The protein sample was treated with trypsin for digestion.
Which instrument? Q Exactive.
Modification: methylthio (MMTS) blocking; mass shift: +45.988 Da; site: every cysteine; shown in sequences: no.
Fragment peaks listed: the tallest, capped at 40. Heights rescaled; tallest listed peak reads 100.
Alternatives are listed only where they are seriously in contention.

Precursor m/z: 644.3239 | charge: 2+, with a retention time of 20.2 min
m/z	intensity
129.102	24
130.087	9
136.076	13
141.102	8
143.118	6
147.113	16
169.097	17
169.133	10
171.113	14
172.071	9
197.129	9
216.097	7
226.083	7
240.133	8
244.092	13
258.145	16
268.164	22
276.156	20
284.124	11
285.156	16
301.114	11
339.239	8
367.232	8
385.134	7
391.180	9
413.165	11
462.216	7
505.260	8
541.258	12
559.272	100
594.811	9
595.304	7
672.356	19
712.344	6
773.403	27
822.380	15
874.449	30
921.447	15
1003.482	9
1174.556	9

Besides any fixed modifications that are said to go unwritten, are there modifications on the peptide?
No reportable modification.

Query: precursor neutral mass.
1286.633 Da, calculated as (m/z − 1.00728) × 2.

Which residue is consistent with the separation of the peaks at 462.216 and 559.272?
They sit 97.056 apart, and that matches proline (P) (residue mass 97.053).

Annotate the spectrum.
147.113 (y1), 276.156 (y2), 391.180 (y3), 462.216 (y4), 559.272 (y5), 672.356 (y6), 773.403 (y7), 874.449 (y8), 1174.556 (y11), 171.113 (b2), 285.156 (b3), 129.102 (y1-18), 130.087 (y1-17), 258.145 (y2-18), 541.258 (y5-18), 712.344 (b7-17), 143.118 (a2), 141.102 (int. PA-28), 169.097 (int. PA), 172.071 (int. GN), 216.097 (int. NE-28), 226.083 (int. NE-18), 244.092 (int. NE), 284.124 (int. PAD), 301.114 (int. GNE), 413.165 (int. PADE)

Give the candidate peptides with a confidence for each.
LGNETTLPADEK
Confidence: near certain, 99%

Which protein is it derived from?
Synapse-associated protein of 47 kDa-like isoform X1 (LOC103514459, A0A1S4EI98), residues 33 to 44.

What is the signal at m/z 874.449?
That peak, m/z 874.449, is y8: the last 8 residues (TTLPADEK), charge 1+.

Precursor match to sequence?
The calculated m/z comes out at 644.3250, for an error of -1.7 ppm.

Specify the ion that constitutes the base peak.
Peak m/z 559.272 -> y5: the last 5 residues (PADEK), charge 1+.